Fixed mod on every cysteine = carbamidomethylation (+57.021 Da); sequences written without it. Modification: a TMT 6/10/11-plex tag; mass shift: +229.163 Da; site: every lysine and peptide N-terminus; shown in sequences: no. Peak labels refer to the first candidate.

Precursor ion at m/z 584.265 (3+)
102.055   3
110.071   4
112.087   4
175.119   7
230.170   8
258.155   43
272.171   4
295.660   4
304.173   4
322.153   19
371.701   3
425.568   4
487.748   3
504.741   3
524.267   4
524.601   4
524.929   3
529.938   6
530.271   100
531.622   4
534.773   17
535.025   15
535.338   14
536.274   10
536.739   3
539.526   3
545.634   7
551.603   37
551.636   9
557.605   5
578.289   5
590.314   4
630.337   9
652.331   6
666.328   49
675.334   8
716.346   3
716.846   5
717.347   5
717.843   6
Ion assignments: {"666.328": "b9-H3PO4^2+", "258.155": "y2-CH4SO", "551.603": "p-H3PO4^3+", "322.153": "y2", "675.334": "y5-NH3", "230.170": "tag ion", "175.119": "y1", "590.314": "b3-H3PO4", "112.087": "imm R-NH3", "102.055": "imm E"}
ID: YQS[Phospho]QENVRDM[Oxidation]R
Posterior probability: 0.90
Mods: phosphorylation on S3 and oxidation on M10
Chemical formula: C65[13C]4H113N21[15N]O27PS
Matched intensity: 40%
Bond coverage: 2 of 10
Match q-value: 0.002
From protein: Pleckstrin homology domain-containing family A member 6 isoform X1 (plekha6, A0AC58GSS8)
Location: 335-345
Taxon: Danio rerio

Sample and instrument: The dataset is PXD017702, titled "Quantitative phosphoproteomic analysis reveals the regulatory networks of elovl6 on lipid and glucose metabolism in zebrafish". Sample species: Danio rerio. The sample: material: liver; extract: IMAC phosphopeptide enrichment; tmt mix: wild type and elovl6 knockout livers. Protease: trypsin. The instrument was Q Exactive Plus, and the fragmentation method was HCD.